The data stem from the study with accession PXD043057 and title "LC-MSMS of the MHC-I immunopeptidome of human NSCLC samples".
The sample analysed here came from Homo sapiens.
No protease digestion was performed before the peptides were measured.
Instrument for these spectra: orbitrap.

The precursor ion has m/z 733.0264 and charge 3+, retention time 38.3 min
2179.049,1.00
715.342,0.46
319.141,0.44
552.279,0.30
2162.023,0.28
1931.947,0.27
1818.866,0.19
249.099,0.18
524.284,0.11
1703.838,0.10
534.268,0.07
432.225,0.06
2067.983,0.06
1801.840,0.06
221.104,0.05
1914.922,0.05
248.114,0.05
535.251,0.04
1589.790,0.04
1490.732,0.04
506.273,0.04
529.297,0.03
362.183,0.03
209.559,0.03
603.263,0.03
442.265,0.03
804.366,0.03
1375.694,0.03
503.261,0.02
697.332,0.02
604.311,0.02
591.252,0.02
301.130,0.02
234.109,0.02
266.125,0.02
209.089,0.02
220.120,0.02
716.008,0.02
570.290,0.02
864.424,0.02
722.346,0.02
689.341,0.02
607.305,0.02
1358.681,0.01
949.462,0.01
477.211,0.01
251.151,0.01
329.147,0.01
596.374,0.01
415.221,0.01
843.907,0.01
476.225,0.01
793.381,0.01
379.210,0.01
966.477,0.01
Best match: QHLDNVDQTGPKAWKGSTTN
Estimated probability: 99%
Precursor error: +0.6 ppm
Protein: Ribosomal RNA-processing protein 8 (RRP8, O43159)
Protein positions: 146-165
Order not fixed by the main ion series: Q1-H2, Q8-K12, K15-T18, T19-N20
Interpreted peaks:
234.11 → y(2)
248.11 → b(2)-H2O
249.10 → b(2)-NH3
266.13 → b(2)
329.15 → int DNV
362.18 → b(3)-NH3
379.21 → b(3)
476.23 → b(4)-H2O
477.21 → b(4)-NH3
591.25 → b(5)-NH3
607.31 → y(6)
689.34 → b(6)-H2O
793.38 → y(7)
804.37 → b(7)-H2O
843.91 → y(16)-NH3^2
864.42 → y(8)
966.48 → y(18)^2
1358.68 → y(13)-NH3
1375.69 → y(13)
1490.73 → y(14)
1589.79 → y(15)
1703.84 → y(16)
1801.84 → y(17)-NH3
1818.87 → y(17)
1914.92 → y(18)-NH3
1931.95 → y(18)